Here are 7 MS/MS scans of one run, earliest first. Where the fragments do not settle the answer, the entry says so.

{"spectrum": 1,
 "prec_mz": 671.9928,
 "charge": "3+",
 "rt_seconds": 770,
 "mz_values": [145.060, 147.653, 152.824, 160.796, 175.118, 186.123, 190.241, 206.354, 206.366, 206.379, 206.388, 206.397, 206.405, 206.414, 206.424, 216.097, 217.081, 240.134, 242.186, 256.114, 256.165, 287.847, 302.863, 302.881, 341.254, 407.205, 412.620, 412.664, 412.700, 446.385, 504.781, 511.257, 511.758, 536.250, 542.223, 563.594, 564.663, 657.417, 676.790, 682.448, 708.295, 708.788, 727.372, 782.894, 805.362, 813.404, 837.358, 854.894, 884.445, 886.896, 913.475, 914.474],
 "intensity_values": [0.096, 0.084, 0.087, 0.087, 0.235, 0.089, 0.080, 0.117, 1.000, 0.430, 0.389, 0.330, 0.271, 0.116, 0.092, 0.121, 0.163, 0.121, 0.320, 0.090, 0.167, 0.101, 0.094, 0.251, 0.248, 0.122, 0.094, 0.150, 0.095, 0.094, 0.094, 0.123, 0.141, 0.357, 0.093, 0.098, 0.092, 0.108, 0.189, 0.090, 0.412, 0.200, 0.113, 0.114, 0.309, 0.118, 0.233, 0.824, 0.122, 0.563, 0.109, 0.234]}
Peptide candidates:
  IKVEKPVVEM[Oxidation]DGDEMTR plus a sodium ion in place of a proton (+21.982 Da), site not determined [0.40]
  another sequence or form [0.60]
Ion assignments:
ion	m/z
y1+	175.118
b2+	242.186
b3+	341.254
y3+	407.205
y4+	536.250
y12-CH4SO++	676.790
y6+	708.295
y12++	708.788
y14-CH4SO++	805.362
y14++	837.358
y15-CH4SO++	854.894
y15++	886.896

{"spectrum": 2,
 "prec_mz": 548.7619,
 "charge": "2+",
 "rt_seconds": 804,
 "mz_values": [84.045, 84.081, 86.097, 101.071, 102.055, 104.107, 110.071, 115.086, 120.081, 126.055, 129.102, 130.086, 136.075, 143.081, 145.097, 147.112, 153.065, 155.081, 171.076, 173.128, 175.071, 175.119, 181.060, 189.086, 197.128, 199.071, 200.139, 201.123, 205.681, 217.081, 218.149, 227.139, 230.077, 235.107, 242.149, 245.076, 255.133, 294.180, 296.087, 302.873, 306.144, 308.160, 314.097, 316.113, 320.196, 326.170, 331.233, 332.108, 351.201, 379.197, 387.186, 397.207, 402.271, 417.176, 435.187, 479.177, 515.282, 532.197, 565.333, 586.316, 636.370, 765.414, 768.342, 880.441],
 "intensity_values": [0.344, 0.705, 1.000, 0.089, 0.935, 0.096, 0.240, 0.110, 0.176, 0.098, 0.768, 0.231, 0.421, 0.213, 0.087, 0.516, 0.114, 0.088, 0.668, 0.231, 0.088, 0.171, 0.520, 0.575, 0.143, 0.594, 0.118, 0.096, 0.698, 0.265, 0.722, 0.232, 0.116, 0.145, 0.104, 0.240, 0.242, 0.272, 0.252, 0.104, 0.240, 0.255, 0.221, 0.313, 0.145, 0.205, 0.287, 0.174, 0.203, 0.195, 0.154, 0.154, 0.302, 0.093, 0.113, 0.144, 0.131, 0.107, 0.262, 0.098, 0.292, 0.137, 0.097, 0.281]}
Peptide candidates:
  [Acetyl]-SSDEAYAIAK [0.85]
  another sequence or form [0.15]
Precursor error: +0.8 ppm
Bonds covered: 8 of 9
Ion assignments:
ion	m/z
imm(E-H2O)	84.045
imm(K-NH3)	84.081
imm(L/I)	86.097
a1+	102.055
y1-H2O+	129.102
y1-NH3+	130.086
imm(Y)	136.075
y1+	147.112
a2+	189.086
b2-H2O+	199.071
y2-H2O+	200.139
y2-NH3+	201.123
b2+	217.081
y2+	218.149
int. AY	235.107
int. DE	245.076
int. AYA	306.144
b3-H2O+	314.097
int. DEA	316.113
y3+	331.233
b3+	332.108
y4+	402.271
int. EAYA	435.187
int. DEAY	479.177
y5+	565.333
y6+	636.370
y7+	765.414
y8+	880.441

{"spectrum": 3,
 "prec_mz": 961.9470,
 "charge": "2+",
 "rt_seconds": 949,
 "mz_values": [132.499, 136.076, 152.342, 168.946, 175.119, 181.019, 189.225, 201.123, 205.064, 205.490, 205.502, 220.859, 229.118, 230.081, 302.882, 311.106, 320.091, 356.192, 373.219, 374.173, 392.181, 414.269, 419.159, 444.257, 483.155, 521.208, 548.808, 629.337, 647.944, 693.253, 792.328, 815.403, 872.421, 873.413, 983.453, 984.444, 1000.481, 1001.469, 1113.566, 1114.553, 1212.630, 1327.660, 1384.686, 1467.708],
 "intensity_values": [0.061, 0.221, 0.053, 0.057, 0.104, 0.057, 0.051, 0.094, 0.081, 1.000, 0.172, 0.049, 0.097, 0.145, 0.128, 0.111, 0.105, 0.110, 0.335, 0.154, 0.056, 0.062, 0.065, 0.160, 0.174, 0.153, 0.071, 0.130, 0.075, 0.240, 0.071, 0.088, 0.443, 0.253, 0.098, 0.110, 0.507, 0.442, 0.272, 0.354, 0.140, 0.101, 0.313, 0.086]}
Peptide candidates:
  EVYM[Oxidation]GN[Deamidated]VIQGGEGQAPTR [0.35]
  another sequence or form [0.65]
Ion assignments:
ion	m/z
imm(Y)	136.076
y1+	175.119
a2+	201.123
int. M[Oxidation]G	205.064
b2+	229.118
int. YM[Oxidation]	311.106
int. M[Oxidation]GN[Deamidated]	320.091
y3-NH3+	356.192
y3+	373.219
b3-H2O+	374.173
b3+	392.181
int. M[Oxidation]GN[Deamidated]V	419.159
y4+	444.257
int. YM[Oxidation]GN[Deamidated]	483.155
b4-H2O+	521.208
y6+	629.337
b6-H2O+	693.253
b7-H2O+	792.328
y8+	815.403
y9+	872.421
y10-NH3+	983.453
y10+	1000.481
y11+	1113.566
y12+	1212.630
y13+	1327.660
y14+	1384.686

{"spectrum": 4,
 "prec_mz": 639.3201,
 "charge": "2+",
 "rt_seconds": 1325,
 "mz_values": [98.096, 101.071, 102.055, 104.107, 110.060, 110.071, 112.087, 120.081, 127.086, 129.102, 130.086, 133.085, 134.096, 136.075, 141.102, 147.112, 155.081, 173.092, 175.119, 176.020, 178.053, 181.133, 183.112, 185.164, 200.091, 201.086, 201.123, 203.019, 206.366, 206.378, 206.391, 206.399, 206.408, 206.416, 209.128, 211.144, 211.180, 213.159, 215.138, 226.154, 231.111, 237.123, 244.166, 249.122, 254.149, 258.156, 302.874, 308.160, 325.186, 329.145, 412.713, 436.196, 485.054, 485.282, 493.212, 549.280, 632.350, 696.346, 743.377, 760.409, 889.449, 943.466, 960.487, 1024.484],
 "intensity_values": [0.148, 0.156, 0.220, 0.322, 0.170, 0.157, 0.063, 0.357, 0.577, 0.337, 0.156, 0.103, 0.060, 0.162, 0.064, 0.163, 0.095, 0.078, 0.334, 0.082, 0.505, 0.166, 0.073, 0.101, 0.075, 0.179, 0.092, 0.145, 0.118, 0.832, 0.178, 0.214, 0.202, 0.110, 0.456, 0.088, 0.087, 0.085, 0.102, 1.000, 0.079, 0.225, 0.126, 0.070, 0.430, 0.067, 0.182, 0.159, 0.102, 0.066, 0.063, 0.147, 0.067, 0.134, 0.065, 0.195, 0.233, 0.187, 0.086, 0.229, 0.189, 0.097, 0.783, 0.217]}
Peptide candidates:
  [Delta:H(2)C(2)]-QVAEQFLNM[Oxidation]R [0.85]
  another sequence or form [0.15]
Precursor error: +1.8 ppm
Bonds covered: 7 of 9
Ion assignments:
ion	m/z
imm(Q)	101.071
imm(E)	102.055
imm(R-NH3)	112.087
imm(F)	120.081
a1+	127.086
b1+	155.081
y1+	175.119
a2+	226.154
b2-NH3+	237.123
b2+	254.149
y2-CH4SO+	258.156
b3-NH3+	308.160
b3+	325.186
int. AEQ	329.145
y3+	436.196
y4-CH4SO+	485.282
y4+	549.280
y5-CH4SO+	632.350
y5+	696.346
y6-CH4SO+	760.409
y7-CH4SO+	889.449
y8-CH4SO+	960.487
y8+	1024.484

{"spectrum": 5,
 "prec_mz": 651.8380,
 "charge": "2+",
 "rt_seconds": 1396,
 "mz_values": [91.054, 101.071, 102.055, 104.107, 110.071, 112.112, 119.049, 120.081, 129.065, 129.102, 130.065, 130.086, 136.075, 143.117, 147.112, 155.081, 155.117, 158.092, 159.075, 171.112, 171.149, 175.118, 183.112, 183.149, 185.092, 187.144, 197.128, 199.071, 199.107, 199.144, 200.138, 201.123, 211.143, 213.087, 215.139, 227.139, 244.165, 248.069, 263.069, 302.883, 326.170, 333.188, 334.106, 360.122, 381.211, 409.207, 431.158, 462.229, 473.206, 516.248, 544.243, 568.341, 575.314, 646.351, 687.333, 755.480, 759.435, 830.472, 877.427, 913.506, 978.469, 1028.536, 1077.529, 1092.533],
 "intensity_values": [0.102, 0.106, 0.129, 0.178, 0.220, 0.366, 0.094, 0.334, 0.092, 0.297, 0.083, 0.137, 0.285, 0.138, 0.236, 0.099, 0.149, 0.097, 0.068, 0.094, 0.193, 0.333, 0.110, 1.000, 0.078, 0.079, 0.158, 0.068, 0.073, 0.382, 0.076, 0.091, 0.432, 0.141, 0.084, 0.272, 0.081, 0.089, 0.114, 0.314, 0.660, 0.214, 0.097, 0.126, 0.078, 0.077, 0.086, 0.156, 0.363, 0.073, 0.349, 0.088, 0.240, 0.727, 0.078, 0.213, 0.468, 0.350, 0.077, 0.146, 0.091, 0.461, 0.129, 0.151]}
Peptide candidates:
  [Delta:H(2)C(2)]-LADM[Oxidation]ALALESAR [0.90]
Precursor error: -2.7 ppm
Bonds covered: 9 of 11
Ion assignments:
ion	m/z
imm(E)	102.055
a1+	112.112
y1-NH3+	158.092
int. SA	159.075
y1+	175.118
a2+	183.149
b2+	211.143
int. DM[Oxidation]	263.069
b3+	326.170
y3+	333.188
int. ADM[Oxidation]	334.106
b4-CH4SO+	409.207
y4+	462.229
b4+	473.206
a5+	516.248
b5+	544.243
y5+	575.314
y6+	646.351
y7+	759.435
y8+	830.472
y9-CH4SO+	913.506
y10-CH4SO+	1028.536
y10+	1092.533

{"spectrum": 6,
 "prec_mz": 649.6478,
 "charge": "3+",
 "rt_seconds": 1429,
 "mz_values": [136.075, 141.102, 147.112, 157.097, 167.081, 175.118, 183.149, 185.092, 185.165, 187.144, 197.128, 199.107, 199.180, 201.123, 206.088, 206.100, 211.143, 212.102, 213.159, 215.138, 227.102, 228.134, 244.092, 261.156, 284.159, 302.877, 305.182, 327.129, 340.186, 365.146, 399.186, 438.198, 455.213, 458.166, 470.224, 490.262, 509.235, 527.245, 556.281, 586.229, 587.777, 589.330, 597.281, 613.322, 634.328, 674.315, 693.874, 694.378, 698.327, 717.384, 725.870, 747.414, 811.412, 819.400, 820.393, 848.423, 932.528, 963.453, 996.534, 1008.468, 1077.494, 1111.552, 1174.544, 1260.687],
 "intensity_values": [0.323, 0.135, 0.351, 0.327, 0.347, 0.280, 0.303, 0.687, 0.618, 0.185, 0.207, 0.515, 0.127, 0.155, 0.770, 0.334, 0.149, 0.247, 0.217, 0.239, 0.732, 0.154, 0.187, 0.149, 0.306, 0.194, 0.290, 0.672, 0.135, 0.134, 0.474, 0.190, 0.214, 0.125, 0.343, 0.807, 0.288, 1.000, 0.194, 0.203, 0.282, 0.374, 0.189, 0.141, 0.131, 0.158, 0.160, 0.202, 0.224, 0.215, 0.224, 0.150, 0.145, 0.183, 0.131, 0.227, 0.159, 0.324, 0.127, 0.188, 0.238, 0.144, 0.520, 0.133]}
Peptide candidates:
  [Acetyl]-AAVDAGFVPNDMQVGQTGK [0.90]
Precursor error: +0.6 ppm
Bonds covered: 15 of 18
Ion assignments:
ion	m/z
y1+	147.112
a2+	157.097
b2-H2O+	167.081
b2+	185.092
int. VP	197.128
int. PN	212.102
int. QV	228.134
int. DAG	244.092
b3+	284.159
y3+	305.182
int. PND	327.129
b4+	399.186
int. PNDM	458.166
b5+	470.224
y5+	490.262
b6-H2O+	509.235
b6+	527.245
int. PNDMQ	586.229
y11++	587.777
y6+	589.330
b7+	674.315
y7+	717.384
y8+	848.423
y9+	963.453
y10+	1077.494
y11+	1174.544

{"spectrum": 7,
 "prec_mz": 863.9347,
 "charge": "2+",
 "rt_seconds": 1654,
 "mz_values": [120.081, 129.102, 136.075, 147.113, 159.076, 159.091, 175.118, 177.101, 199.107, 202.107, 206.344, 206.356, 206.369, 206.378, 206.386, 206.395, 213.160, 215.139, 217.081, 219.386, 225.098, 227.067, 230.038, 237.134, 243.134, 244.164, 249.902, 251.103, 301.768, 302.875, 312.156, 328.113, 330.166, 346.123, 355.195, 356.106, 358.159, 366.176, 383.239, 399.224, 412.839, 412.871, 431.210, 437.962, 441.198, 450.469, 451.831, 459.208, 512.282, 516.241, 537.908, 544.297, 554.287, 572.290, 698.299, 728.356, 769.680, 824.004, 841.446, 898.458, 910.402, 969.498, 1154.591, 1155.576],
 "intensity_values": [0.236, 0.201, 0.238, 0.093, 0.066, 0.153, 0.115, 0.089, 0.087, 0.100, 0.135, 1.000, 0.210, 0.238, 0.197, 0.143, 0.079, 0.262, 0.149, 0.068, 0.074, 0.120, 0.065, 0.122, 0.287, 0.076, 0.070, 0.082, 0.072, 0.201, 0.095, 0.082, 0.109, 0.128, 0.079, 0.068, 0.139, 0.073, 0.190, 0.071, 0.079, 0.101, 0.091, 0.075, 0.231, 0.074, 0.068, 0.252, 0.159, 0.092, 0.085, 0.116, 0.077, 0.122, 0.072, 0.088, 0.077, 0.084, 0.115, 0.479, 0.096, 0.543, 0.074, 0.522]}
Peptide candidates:
  LEDTLWAGLTDQ[Deamidated]HVK [0.99]
Precursor error: -1.5 ppm
Bonds covered: 11 of 14
Ion assignments:
ion	m/z
y1-H2O+	129.102
y1+	147.113
imm(W)	159.091
a2+	215.139
b2+	243.134
int. EDT-H2O	328.113
a3+	330.166
int. EDT	346.123
b3+	358.159
int. Q[Deamidated]HV	366.176
y3+	383.239
a4+	431.210
b4-H2O+	441.198
b4+	459.208
y4+	512.282
int. DTLW	516.241
a5+	544.297
b5-H2O+	554.287
b5+	572.290
y6+	728.356
y7+	841.446
y8+	898.458
y9+	969.498
y10+	1155.576

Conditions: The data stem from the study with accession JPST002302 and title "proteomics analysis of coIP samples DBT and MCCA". The material is from Mus musculus. Conditions of this sample: genotype: wild type; treatment: IgG control pull-down. Digest: trypsin. The instrument was Q Exactive, and the fragmentation method was HCD.